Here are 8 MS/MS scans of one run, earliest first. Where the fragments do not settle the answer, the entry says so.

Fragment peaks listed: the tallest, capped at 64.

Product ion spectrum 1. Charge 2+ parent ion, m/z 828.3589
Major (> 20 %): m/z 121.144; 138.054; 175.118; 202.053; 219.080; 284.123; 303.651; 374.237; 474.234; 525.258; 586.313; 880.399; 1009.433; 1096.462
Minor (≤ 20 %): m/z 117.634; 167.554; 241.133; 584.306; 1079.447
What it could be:
1. AM(+15.99)NNLSENYENQGR, 0.90
Labelled peaks:
| m/z | ion |
|---|---|
| 175.118 | y1 |
| 474.234 | y4 |
| 880.399 | y7 |
| 1009.433 | y8 |
| 1096.462 | y9 |
| 219.080 | b2 |
| 1079.447 | y9-NH3 |

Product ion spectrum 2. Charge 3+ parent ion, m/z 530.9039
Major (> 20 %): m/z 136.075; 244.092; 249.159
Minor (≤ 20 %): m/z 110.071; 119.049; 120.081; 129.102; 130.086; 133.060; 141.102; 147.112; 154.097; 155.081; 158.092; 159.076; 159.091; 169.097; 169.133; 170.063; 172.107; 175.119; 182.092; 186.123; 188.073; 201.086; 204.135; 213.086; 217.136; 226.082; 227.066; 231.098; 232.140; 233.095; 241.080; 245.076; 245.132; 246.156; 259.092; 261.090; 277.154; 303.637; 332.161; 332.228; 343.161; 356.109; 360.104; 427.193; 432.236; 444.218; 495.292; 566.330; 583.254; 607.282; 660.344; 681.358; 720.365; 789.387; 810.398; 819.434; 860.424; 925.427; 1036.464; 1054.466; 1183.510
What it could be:
1. YLMEEDEDAYK(+57.02)K, 0.75
Labelled peaks:
| m/z | ion |
|---|---|
| 147.112 | y1 |
| 332.228 | y2 |
| 495.292 | y3 |
| 566.330 | y4 |
| 681.358 | y5 |
| 810.398 | y6 |
| 925.427 | y7 |
| 1054.466 | y8 |
| 1183.510 | y9 |
| 277.154 | b2 |
| 129.102 | y1-H2O |
| 130.086 | y1-NH3 |
| 1036.464 | y8-H2O |
| 583.254 | y9-H2O^2 |
| 249.159 | a2 |
| 217.136 | internal-LM-CO |
| 227.066 | internal-ED-H2O |
| 231.098 | internal-EE-CO |
| 233.095 | internal-ME-CO |
| 241.080 | internal-EE-H2O |
| 245.076 | internal-ED |
| 245.132 | internal-LM |
| 259.092 | internal-EE |
| 261.090 | internal-ME |
| 360.104 | internal-DED |
| 136.075 | immonium Y |

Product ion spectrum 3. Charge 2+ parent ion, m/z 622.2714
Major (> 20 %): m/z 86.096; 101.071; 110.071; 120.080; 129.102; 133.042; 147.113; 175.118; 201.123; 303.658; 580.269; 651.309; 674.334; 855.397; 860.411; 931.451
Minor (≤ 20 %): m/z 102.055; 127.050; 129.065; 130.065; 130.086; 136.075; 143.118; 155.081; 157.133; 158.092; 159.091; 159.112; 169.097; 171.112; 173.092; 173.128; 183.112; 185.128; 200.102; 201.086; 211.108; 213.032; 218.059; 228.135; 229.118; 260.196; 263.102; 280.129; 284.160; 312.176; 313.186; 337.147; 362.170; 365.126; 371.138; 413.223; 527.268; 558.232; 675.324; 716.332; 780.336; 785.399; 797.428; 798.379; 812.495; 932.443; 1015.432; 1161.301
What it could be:
1. EVC(+57.02)GFAP(+15.99)YER, 0.70
Labelled peaks:
| m/z | ion |
|---|---|
| 175.118 | y1 |
| 580.269 | y4 |
| 651.309 | y5 |
| 798.379 | y6 |
| 855.397 | y7 |
| 1015.432 | y8 |
| 229.118 | b2 |
| 158.092 | y1-NH3 |
| 211.108 | b2-H2O |
| 371.138 | b3-H2O |
| 102.055 | a1 |
| 201.123 | a2 |
| 365.126 | internal-C(+57.02)GF |
| 120.080 | immonium F |
| 133.042 | immonium C(cam) |
| 136.075 | immonium Y |

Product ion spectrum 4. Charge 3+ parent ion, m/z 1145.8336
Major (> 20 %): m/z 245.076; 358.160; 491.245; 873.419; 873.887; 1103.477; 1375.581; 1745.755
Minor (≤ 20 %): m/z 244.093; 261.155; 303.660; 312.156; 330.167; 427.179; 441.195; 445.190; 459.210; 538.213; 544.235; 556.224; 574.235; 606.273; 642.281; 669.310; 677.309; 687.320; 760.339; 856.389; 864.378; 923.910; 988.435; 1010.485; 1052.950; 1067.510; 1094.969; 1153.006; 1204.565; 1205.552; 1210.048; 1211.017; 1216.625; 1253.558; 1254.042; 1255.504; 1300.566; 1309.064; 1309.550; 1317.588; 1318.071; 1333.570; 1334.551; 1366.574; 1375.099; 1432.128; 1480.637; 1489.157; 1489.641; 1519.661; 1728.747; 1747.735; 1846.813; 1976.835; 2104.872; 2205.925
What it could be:
1. DELTDLDQSNVTEETPEGEEHH(+57.02)PVADTENK, 0.40
2. DELTDLDQSNVTEETPEGEEH(+57.02)HPVADTENK, 0.35
Localization is not certain.
Labelled peaks (first sequence):
| m/z | ion |
|---|---|
| 261.155 | y2 |
| 491.245 | y4 |
| 606.273 | y5 |
| 677.309 | y6 |
| 873.419 | y8 |
| 1067.510 | y9 |
| 1204.565 | y10 |
| 1519.661 | y13 |
| 760.339 | y13^2 |
| 1745.755 | y15 |
| 1846.813 | y16 |
| 923.910 | y16^2 |
| 988.435 | y17^2 |
| 2104.872 | y18 |
| 1052.950 | y18^2 |
| 2205.925 | y19 |
| 1103.477 | y19^2 |
| 1153.006 | y20^2 |
| 1210.048 | y21^2 |
| 1253.558 | y22^2 |
| 1317.588 | y23^2 |
| 1375.099 | y24^2 |
| 1489.157 | y26^2 |
| 245.076 | b2 |
| 358.160 | b3 |
| 459.210 | b4 |
| 574.235 | b5 |
| 687.320 | b6 |
| 856.389 | y8-NH3 |
| 1728.747 | y15-NH3 |
| 864.378 | y15-H2O^2 |
| 1094.969 | y19-NH3^2 |
| 1309.064 | y23-NH3^2 |
| 1366.574 | y24-NH3^2 |
| 1480.637 | y26-NH3^2 |
| 441.195 | b4-H2O |
| 556.224 | b5-H2O |
| 669.310 | b6-H2O |
| 330.167 | a3 |
| 244.093 | internal-DQ |
| 445.190 | internal-TDLD |

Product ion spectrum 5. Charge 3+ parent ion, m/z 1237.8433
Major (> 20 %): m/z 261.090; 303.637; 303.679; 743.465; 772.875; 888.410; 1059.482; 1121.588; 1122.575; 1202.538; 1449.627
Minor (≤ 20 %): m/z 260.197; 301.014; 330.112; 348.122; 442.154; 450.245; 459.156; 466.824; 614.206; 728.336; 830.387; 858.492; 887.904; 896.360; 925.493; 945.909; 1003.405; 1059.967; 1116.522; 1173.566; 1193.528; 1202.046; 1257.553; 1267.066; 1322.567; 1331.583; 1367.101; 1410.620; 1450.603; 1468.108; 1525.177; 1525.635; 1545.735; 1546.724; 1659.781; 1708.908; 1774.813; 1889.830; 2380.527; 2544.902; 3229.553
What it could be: not identified

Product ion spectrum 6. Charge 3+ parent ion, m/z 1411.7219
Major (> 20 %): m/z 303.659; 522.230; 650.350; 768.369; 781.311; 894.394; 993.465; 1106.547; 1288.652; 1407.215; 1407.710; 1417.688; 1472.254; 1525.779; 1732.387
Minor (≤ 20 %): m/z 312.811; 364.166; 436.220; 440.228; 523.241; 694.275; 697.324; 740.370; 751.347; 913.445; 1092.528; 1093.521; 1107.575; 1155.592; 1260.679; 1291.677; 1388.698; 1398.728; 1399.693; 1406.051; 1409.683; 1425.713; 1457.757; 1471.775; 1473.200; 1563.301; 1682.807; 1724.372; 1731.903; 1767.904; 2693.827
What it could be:
1. GPVWQEAPQLPVDPHRDTILN(+0.98)AIEQHPVVVISGDTGC(+57.02)GK selected as M+2, 0.85
Labelled peaks:
| m/z | ion |
|---|---|
| 364.166 | y3 |
| 522.230 | y5 |
| 694.275 | y7 |
| 781.311 | y8 |
| 894.394 | y9 |
| 1092.528 | y11 |
| 1288.652 | y13 |
| 1425.713 | y14 |
| 1682.807 | y16 |
| 1407.710 | y26^2 |
| 1563.301 | y29^2 |
| 1732.387 | y32^2 |
| 1767.904 | y33^2 |
| 440.228 | b4 |
| 697.324 | b6 |
| 768.369 | b7 |
| 993.465 | b9 |
| 1106.547 | b10 |
| 1417.688 | b13 |
| 1472.254 | b26^2 |
| 1398.728 | y26-H2O^2 |
| 751.347 | b7-NH3 |
| 1399.693 | b13-H2O |
| 740.370 | a7 |
| 650.350 | internal-PQLPVD |

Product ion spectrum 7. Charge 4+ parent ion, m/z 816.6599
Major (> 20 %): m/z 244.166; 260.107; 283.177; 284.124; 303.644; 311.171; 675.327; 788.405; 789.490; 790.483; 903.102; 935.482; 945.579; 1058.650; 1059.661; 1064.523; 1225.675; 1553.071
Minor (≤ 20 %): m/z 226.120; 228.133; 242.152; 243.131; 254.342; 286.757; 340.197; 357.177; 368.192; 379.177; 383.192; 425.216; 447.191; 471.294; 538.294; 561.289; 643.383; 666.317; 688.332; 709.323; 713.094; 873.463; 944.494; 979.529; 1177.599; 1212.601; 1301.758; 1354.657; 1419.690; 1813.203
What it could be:
1. GGTLGGIPGEPAVDHRDVDELLEFINSTEPK selected as M+1, 0.90
Labelled peaks:
| m/z | ion |
|---|---|
| 244.166 | y2 |
| 561.289 | y5 |
| 675.327 | y6 |
| 788.405 | y7 |
| 935.482 | y8 |
| 1064.523 | y9 |
| 1177.599 | y10 |
| 1212.601 | y21^2 |
| 903.102 | y24^3 |
| 311.171 | b4-H2O |
| 368.192 | b5-H2O |
| 425.216 | b6-H2O |
| 538.294 | b7-H2O |
| 228.133 | internal-LGG |
| 284.124 | internal-PGE |
| 383.192 | internal-PAVD |

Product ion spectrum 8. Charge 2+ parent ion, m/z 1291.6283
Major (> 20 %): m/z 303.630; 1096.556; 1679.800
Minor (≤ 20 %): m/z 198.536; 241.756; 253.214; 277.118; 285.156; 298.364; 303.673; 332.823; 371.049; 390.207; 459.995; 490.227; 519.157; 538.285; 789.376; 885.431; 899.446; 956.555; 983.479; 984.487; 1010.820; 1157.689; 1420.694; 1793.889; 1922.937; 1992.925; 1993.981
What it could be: not identified

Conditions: Species listed for the study: Caenorhabditis elegans and Homo sapiens. Peptides were produced with trypsin as the protease. The instrument in this experiment was Q Exactive HF; ions were fragmented by HCD.